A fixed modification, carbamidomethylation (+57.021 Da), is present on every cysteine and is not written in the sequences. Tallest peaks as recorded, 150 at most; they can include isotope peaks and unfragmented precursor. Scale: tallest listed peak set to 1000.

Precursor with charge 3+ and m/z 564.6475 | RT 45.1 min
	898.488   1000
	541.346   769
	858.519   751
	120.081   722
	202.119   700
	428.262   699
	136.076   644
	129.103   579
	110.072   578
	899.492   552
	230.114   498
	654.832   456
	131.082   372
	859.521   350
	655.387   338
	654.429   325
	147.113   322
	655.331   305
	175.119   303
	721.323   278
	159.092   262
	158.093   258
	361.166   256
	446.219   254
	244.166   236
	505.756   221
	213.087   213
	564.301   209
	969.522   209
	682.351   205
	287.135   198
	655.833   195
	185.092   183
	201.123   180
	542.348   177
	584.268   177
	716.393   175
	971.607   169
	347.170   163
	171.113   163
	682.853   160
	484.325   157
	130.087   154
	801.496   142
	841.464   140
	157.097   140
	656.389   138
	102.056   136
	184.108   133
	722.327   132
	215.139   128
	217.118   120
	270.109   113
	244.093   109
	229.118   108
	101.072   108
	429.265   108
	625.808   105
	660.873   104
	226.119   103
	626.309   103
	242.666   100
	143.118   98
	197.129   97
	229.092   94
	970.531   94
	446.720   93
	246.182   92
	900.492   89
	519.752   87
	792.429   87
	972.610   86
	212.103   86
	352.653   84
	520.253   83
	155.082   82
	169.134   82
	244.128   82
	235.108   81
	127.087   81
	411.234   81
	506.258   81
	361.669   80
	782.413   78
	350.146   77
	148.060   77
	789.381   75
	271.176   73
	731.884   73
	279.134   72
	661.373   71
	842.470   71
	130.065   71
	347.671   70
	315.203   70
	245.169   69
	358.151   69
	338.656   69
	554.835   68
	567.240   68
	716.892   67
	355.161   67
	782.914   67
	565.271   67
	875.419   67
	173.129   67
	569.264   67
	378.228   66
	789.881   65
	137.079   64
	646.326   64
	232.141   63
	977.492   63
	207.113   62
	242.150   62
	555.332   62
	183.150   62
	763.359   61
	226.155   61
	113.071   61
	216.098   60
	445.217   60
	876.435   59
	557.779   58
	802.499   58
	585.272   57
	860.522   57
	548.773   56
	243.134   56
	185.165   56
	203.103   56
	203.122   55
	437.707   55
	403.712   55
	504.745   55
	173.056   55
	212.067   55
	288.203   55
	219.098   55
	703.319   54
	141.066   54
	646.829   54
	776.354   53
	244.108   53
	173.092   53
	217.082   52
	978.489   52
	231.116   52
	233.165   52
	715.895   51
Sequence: KDQPDHLGFLGPVIR, 99%
Mods: none
Chemical formula: C77H122N22O21
Precursor mass error: +3.1 ppm
Backbone bonds with an ion: 12 of 14
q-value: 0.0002
Source protein: Hephaestin-like protein isoform X1 (LOC116308768, A0A6P8J5W3)
Residues: 455-469
Observed mass: 1690.921 Da
Residues whose order the peaks leave open: P4-D5, P12-V13
Peaks accounted for:
  101.072 immonium Q
  110.072 immonium H
  120.081 immonium F
  158.093 y1-NH3
  175.119 y1
  226.119 b2-H2O
  242.666 y4++
  244.128 b2
  271.176 y5++
  288.203 y2
  350.146 internal PDH
  352.653 b6-NH3++
  355.161 b3-NH3
  361.166 b6++
  361.669 b6++ M+1
  437.707 b8-NH3++
  446.219 b8++
  446.720 b8++ M+1
  484.325 y4
  519.752 b9++
  520.253 internal PDHLG
  541.346 y5
  542.348 y5 M+1
  554.835 y10++
  555.332 y10++ M+1
  567.240 b5-NH3
  584.268 b5
  585.272 b5 M+1
  654.429 y6
  660.873 y12++
  661.373 y12++ M+1
  703.319 b6-H2O
  715.895 y13-H2O++
  716.393 y13-NH3++
  716.892 y13-NH3++ M+1
  721.323 b6
  722.327 b6 M+1
  782.413 y14++
  782.914 y14++ M+1
  801.496 y7
  802.499 y7 M+1
  858.519 y8
  859.521 y8 M+1
  860.522 y8 M+2
  971.607 y9
  972.610 y9 M+1

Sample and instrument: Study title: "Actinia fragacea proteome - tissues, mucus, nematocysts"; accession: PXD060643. The sample under study is from Actinia fragacea. Experimental condition: extract: SDT buffer protein extract, trypsin digest. Proteins were digested with trypsin. Fragmentation was carried out by HCD, with Q Exactive HF as the instrument.